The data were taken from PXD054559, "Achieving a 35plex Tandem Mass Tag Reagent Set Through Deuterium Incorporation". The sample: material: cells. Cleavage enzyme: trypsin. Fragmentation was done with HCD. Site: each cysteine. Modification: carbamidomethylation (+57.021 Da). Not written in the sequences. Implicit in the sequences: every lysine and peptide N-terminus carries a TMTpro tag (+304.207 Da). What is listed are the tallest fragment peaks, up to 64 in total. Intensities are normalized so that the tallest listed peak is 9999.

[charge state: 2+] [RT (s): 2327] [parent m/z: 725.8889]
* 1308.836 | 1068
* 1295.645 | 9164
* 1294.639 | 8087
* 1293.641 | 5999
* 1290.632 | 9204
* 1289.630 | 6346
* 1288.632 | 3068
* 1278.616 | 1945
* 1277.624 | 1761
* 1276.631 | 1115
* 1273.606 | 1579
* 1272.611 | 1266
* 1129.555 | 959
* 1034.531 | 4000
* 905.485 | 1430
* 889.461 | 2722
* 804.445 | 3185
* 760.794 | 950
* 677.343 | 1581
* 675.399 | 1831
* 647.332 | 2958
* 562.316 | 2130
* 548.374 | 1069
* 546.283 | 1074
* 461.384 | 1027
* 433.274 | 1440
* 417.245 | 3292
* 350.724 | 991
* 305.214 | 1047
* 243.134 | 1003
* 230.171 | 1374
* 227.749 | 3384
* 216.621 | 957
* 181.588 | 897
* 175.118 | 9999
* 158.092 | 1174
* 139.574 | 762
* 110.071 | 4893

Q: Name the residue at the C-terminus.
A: R, that is, arginine.

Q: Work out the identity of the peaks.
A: 175.118 y1, 417.245 y3, 546.283 y4, 647.332 y5, 889.461 y7, 433.274 b1, 562.316 b2, 675.399 b3, 804.445 b4, 905.485 b5, 1034.531 b6, 158.092 y1-NH3, 305.214 tag ion

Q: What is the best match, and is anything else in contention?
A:
* QELETELER - firm, 99%

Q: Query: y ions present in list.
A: y1, y3, y4, y5 and y7.

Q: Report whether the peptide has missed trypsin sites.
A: No, none.